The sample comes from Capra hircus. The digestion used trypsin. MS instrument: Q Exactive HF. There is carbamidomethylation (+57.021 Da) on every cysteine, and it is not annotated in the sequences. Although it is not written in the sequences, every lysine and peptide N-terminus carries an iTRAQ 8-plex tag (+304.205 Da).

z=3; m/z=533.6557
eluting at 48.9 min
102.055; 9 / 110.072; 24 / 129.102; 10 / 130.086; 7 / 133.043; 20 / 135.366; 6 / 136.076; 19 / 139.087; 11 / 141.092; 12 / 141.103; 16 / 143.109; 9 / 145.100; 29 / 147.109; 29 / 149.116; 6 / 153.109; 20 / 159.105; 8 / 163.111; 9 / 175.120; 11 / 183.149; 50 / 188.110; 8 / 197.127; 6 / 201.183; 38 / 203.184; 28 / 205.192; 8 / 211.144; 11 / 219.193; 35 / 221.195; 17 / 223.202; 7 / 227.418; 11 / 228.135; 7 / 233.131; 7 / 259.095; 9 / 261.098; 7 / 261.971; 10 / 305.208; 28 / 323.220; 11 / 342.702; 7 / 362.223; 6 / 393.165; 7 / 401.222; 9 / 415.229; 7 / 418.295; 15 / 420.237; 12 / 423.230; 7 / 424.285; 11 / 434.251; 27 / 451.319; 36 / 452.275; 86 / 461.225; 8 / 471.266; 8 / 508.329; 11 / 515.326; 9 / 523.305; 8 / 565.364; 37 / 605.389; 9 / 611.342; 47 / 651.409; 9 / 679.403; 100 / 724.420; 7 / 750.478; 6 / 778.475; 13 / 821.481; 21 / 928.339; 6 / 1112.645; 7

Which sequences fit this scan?
1. FLNVPLCK 99%

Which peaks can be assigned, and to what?
451.319: y1, 611.342: y2, 724.420: y3, 821.481: y4, 452.275: b1, 565.364: b2, 679.403: b3, 778.475: b4, 424.285: a1, 651.409: a3, 750.478: a4, 133.043: imm. C(cam), 305.208: tag ion